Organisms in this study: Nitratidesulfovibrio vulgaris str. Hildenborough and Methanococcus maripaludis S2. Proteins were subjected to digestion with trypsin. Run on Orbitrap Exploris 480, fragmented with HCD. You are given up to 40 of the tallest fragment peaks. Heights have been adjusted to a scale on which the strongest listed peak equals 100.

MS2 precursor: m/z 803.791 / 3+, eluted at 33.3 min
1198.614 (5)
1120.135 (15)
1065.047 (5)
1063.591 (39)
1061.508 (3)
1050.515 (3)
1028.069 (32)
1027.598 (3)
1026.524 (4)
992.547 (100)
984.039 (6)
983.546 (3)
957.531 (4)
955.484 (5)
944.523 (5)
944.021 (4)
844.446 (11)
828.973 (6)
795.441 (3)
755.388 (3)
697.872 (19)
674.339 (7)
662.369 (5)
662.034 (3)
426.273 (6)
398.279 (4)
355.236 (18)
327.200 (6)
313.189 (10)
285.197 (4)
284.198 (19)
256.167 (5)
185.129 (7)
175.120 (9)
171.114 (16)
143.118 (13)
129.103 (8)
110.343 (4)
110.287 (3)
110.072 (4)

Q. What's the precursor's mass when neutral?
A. Applying (m/z − 1.00728) × 3 yields 2408.351 Da.

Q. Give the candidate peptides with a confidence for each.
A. AVIAAPTEGRPLYLLGIAQYHR
ID confidence: very high

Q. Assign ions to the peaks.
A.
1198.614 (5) [unknown]
1120.135 (15) [y20^2]
1065.047 (5) [unknown]
1063.591 (39) [b11]
1061.508 (3) [unknown]
1050.515 (3) [unknown]
1028.069 (32) [y18^2]
1027.598 (3) [unknown]
1026.524 (4) [unknown]
992.547 (100) [y17^2]
984.039 (6) [y17-NH3^2]
983.546 (3) [y17-H2O^2]
957.531 (4) [y8]
955.484 (5) [unknown]
944.523 (5) [y16^2 isotope]
944.021 (4) [y16^2]
844.446 (11) [y7]
828.973 (6) [y14^2]
795.441 (3) [unknown]
755.388 (3) [unknown]
697.872 (19) [unknown]
674.339 (7) [y5]
662.369 (5) [unknown]
662.034 (3) [unknown]
426.273 (6) [b5]
398.279 (4) [a5]
355.236 (18) [b4]
327.200 (6) [unknown]
313.189 (10) [IAQ internal]
285.197 (4) [unknown]
284.198 (19) [b3]
256.167 (5) [IAA internal]
185.129 (7) [IA internal]
175.120 (9) [y1]
171.114 (16) [b2]
143.118 (13) [a2]
129.103 (8) [unknown]
110.343 (4) [unknown]
110.287 (3) [unknown]
110.072 (4) [imm. H]

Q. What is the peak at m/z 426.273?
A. The annotation at m/z 426.273 is b5, which stands for the first 5 residues (AVIAA), charge 1+.

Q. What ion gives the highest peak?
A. It is y17^2 at m/z 992.547: the last 17 residues (PTEGRPLYLLGIAQYHR), charge 2+.

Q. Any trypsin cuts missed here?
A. No site was missed.